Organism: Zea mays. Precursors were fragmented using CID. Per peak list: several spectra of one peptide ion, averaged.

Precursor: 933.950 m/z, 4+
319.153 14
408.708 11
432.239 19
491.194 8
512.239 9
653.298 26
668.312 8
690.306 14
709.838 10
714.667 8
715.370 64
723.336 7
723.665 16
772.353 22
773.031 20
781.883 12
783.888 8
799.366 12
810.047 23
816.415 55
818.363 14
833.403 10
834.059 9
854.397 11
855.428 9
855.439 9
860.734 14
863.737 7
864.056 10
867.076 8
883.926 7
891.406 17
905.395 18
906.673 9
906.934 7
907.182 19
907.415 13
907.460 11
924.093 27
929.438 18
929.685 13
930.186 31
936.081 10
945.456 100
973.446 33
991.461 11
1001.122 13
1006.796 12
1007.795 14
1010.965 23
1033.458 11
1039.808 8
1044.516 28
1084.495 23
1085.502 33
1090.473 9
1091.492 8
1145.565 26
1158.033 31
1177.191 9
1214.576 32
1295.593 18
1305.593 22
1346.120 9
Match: KHTGPGVLSMANAGPNTN[Deamidated]GSQFFIC[Carbamidomethyl]TVETPWLDGK [weak]; or KHTGPGVLSMAN[Deamidated]AGPNTNGSQFFIC[Carbamidomethyl]TVETPWLDGK [very weak]; or KHTGPGVLSMANAGPN[Deamidated]TNGSQFFIC[Carbamidomethyl]TVETPWLDGK [very weak]
Too few site-determining ions to place the modification firmly.
Peak identities, assuming the first:
319.153 14 "y3"
408.708 11 "y7++"
432.239 19 "y4"
491.194 8 "?"
512.239 9 "PWLD internal"
653.298 26 "y11++"
668.312 8 "?"
690.306 14 "?"
709.838 10 "b15++"
714.667 8 "?"
715.370 64 "y6"
723.336 7 "b22+++"
723.665 16 "b22+++ isotope"
772.353 22 "b23+++"
773.031 20 "?"
781.883 12 "?"
783.888 8 "?"
799.366 12 "y7-NH3"
810.047 23 "b24+++"
816.415 55 "y7"
818.363 14 "?"
833.403 10 "?"
834.059 9 "?"
854.397 11 "?"
855.428 9 "?"
855.439 9 "?"
860.734 14 "?"
863.737 7 "?"
864.056 10 "?"
867.076 8 "?"
883.926 7 "?"
891.406 17 "?"
905.395 18 "?"
906.673 9 "?"
906.934 7 "?"
907.182 19 "?"
907.415 13 "?"
907.460 11 "?"
924.093 27 "?"
929.438 18 "p-H2O++++"
929.685 13 "p-NH3++++"
930.186 31 "?"
936.081 10 "?"
945.456 100 "y8"
973.446 33 "?"
991.461 11 "?"
1001.122 13 "?"
1006.796 12 "b29+++"
1007.795 14 "?"
1010.965 23 "b21++"
1033.458 11 "?"
1039.808 8 "?"
1044.516 28 "y9"
1084.495 23 "b22++"
1085.502 33 "?"
1090.473 9 "?"
1091.492 8 "?"
1145.565 26 "y10"
1158.033 31 "b23++"
1177.191 9 "b33+++"
1214.576 32 "b24++"
1295.593 18 "?"
1305.593 22 "y11"
1346.120 9 "?"